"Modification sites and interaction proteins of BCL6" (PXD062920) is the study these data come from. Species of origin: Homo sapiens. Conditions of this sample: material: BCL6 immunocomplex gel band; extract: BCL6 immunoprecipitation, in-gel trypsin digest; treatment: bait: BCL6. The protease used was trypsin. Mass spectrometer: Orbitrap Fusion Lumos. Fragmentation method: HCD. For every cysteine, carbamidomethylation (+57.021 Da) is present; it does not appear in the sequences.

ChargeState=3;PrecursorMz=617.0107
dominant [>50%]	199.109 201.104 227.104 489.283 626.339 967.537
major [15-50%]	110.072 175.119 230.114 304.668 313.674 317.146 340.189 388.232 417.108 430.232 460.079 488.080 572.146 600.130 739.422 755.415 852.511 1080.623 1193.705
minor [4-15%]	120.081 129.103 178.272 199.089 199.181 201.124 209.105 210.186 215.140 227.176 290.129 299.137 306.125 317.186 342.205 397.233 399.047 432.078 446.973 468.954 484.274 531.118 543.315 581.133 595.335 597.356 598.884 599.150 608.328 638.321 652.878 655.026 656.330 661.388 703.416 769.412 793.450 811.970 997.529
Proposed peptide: PELSTQLIDIIHTAAAR, probability 0.99
Mods: none; Chemical formula: C81H137N23O26; Calculated monoisotopic mass: 1848.0105 Da; Intensity explained: 69%; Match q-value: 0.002; Observed mass: 1848.010 Da; Specificity: one end was not made by the enzyme; Order taken from the database: P1-E2, S4-T5
Peak assignments: 110.072 is immonium H, 175.119 is y1, 199.109 is a2, 199.181 is int LI-28, 201.124 is int LS, 227.104 is b2, 227.176 is int LI, 230.114 is int TQ, 299.137 is int STQ-18, 304.668 is y6-18^2+, 313.674 is y6^2+, 317.146 is int STQ, 340.189 is b3, 342.205 is int LID, 388.232 is y4, 430.232 is int LSTQ, 484.274 is y9^2+, 489.283 is y5, 597.356 is y11^2+, 608.328 is y6-18, 626.339 is y6, 638.321 is b6-18, 652.878 is y12-17^2+, 656.330 is b6, 661.388 is y12^2+, 739.422 is y7, 769.412 is b7, 811.970 is y15^2+, 852.511 is y8, 967.537 is y9, 997.529 is b9, 1080.623 is y10, 1193.705 is y11